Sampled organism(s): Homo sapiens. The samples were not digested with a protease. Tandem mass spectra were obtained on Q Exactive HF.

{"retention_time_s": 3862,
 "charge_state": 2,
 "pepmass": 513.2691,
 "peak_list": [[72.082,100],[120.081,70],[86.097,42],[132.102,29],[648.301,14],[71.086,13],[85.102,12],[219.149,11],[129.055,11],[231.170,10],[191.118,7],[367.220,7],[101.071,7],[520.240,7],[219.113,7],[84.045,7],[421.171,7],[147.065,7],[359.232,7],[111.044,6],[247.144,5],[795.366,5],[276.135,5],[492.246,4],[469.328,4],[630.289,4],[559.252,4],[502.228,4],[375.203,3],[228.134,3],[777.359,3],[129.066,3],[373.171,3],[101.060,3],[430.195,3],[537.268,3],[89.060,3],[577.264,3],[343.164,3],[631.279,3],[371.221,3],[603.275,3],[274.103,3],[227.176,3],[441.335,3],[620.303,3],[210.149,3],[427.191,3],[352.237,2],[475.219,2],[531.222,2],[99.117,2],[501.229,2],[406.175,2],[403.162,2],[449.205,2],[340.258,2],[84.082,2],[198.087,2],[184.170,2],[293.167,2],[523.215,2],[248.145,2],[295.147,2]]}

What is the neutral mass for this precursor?
It comes to 1024.524 Da, via (m/z − 1.00728) × 2.

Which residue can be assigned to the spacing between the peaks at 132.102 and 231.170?
That is a gap of 99.068, so it matches valine (V) (residue mass 99.068).

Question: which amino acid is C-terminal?
L/I (leucine or isoleucine).

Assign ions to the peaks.
132.102 y1; 231.170 y2; 219.113 b2; 421.171 b4; 520.240 b5; 648.301 b6; 795.366 b7; 403.162 b4-H2O; 502.228 b5-H2O; 630.289 b6-H2O; 631.279 b6-NH3; 777.359 b7-H2O; 191.118 a2; 492.246 a5; 620.303 a6; 219.149 internal-FV-CO; 228.134 internal-VQ; 247.144 internal-FV; 274.103 internal-ASD; 276.135 internal-QF; 343.164 internal-DVQ; 373.171 internal-ASDV; 375.203 internal-VQF; 430.195 internal-SDVQ; 72.082 Imm-V; 84.045 Imm-Q-NH3; 86.097 Imm-L/I; 101.071 Imm-Q; 120.081 Imm-F

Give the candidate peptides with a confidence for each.
FASDVQFVL (99%)

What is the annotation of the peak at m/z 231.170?
That peak, m/z 231.170, is y2: the last 2 residues (VL), charge 1+.

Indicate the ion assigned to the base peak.
The ion at m/z 72.082 is Imm-V, corresponding to the immonium ion of valine.

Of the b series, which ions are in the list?
b2, b4, b5, b6 and b7.